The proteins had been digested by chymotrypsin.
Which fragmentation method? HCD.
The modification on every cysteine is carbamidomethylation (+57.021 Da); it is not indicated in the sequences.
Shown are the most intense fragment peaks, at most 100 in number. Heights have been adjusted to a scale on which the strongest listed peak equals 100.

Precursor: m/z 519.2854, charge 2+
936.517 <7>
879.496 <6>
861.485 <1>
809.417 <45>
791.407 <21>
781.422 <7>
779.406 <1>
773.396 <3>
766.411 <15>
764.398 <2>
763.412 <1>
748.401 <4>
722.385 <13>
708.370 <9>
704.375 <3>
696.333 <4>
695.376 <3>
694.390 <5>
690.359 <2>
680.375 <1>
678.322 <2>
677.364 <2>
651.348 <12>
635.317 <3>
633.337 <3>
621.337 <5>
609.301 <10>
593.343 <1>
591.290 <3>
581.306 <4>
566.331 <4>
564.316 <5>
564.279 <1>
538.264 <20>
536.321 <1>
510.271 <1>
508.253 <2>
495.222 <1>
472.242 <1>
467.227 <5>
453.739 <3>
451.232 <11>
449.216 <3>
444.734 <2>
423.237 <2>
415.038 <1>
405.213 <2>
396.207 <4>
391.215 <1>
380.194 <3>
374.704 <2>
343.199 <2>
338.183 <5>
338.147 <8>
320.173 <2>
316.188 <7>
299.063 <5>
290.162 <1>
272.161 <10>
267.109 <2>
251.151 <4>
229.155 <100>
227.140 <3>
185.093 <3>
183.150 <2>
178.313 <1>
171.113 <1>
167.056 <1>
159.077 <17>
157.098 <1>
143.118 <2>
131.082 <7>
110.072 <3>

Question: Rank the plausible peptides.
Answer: {"TGLAEHLSPL": "99%"}

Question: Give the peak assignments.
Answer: 229.155 -> y2 | 809.417 -> b8 | 791.407 -> b8-18 | 159.077 -> b2 | 766.411 -> y7 | 722.385 -> b7 | 451.232 -> LAEH internal | 609.301 -> b6 | 272.161 -> b3 | 338.147 -> AEH internal | 131.082 -> a2 | 936.517 -> y9 | 316.188 -> y3 | 781.422 -> a8 | 879.496 -> y8 | 338.183 -> HLS internal | 694.390 -> a7 | 467.227 -> EHLS internal | 581.306 -> a6 | 251.151 -> HL internal | 748.401 -> y7-18 | 396.207 -> b8-18^2+ | 566.331 -> y5 | 591.290 -> b6-18 | 695.376 -> y6 | 453.739 -> b9^2+ | 380.194 -> EHL internal | 110.072 -> imm(H) | 185.093 -> SP internal | 704.375 -> b7-18 | 267.109 -> EH internal | 320.173 -> HLS-18 internal | 444.734 -> b9-18^2+ | 677.364 -> y6-18 | 343.199 -> b4 | 374.704 -> y7-18^2+ | 405.213 -> b8^2+ | 143.118 -> GL-28 internal | 157.098 -> SP-28 internal | 861.485 -> y8-18 | 472.242 -> b5 | 171.113 -> GL internal

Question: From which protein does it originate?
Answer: Lysosomal alpha-glucosidase (GAA, P10253), residues 258 to 267.

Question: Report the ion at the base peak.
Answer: The peak at m/z 229.155 belongs to y2, i.e. the last 2 residues (PL), charge 1+.

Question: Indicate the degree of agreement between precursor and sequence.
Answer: Theoretical m/z = 519.2849, thus error = +0.9 ppm.